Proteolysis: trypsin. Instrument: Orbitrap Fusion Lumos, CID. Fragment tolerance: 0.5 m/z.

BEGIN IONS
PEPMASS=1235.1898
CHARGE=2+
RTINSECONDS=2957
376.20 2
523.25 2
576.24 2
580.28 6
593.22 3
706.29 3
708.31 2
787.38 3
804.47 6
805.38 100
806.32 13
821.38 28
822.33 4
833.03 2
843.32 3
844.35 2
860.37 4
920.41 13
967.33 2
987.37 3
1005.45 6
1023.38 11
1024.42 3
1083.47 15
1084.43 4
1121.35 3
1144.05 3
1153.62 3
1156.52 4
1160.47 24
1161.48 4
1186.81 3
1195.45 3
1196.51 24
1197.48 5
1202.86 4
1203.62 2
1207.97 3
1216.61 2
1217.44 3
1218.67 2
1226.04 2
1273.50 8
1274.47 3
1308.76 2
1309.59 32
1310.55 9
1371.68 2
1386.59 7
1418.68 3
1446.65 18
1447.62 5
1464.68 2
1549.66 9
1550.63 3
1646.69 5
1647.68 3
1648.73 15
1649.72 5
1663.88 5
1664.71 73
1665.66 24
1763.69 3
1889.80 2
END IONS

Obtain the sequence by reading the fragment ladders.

The precursor is at m/z 1235.1898, its charge is 2+, and its neutral mass is 2468.365 Da.

y series, reading in from the C-terminus, initial value water plus a proton (19.018):
y1 376.20: +357.18 = K(+229.16)
y2 523.25: +147.05 = F
y3 580.28: +57.03 = G
y4 708.31: +128.03 = Q
y5 805.38: +97.07 = P
y? 1023.38: +218.00 = possibly A + F, or A + M(+15.99), or M + S
y? 1160.47: +137.09 = H
y? 1273.50: +113.03 = L/I
y? 1386.59: +113.09 = L/I
y? 1549.66: +163.07 = Y
y? 1648.73: +99.07 = V
y? 1763.69: +114.96 = D
Delta mass, final y ion to intact peptide (MH+): 705.68 = unidentified residues

b ions read from the N-terminal end; the starting point is a proton (1.007):
b? 593.22: +592.21 = unidentified residues
b? 706.29: +113.07 = L/I
b? 821.38: +115.09 = D
b? 920.41: +99.03 = V
b? 1083.47: +163.06 = Y
b? 1196.51: +113.04 = L/I
b? 1309.59: +113.08 = L/I
b? 1446.65: +137.06 = H
b? 1664.71: +218.06 = possibly A + F, or A + M(+15.99), or M + S
b? 1889.80: +225.09 = possibly P + Q
Whole peptide (MH+, less water) minus the last b ion: 561.56 = unidentified residues

That gives [gap 592.21]LDVYLLH[gap 218.06]PQGFK[TMT6plex]; these steps do not settle the rest. L = Leu or Ile.

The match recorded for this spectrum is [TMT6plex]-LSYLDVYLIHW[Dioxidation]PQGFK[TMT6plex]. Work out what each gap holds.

592.21: [TMT6plex]-LSY, 592.342 by calculation
218.06: W[Dioxidation], 218.069 by calculation
Whole peptide: calculated 2468.351 Da, measured 2468.365.

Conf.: highly likely, 90%
Peak assignments: y1+ (376.20) | y2+ (523.25) | y3+ (580.28) | b3+ (593.22) | b4+ (706.29) | y4+ (708.31) | y5-H2O+ (787.38) | y5+ (805.38) | y5+ isotope (806.32) | b5+ (821.38) | b5+ isotope (822.33) | b6+ (920.41) | y6-H2O+ (1005.45) | y6+ (1023.38) | y6+ isotope (1024.42) | b7+ (1083.47) | b7+ isotope (1084.43) | y7+ (1160.47) | y7+ isotope (1161.48) | b8+ (1196.51) | b8+ isotope (1197.48) | precursor-H2O++ (1226.04) | y8+ (1273.50) | y8+ isotope (1274.47) | b9+ (1309.59) | b9+ isotope (1310.55) | y9+ (1386.59) | a10+ (1418.68) | b10+ (1446.65) | b10+ isotope (1447.62) | y10+ (1549.66) | y10+ isotope (1550.63) | b11-H2O+ (1646.69) | b11-H2O+ isotope (1647.68) | y11+ (1648.73) | y11+ isotope (1649.72) | b11+ (1664.71) | b11+ isotope (1665.66) | y12+ (1763.69) | b13+ (1889.80)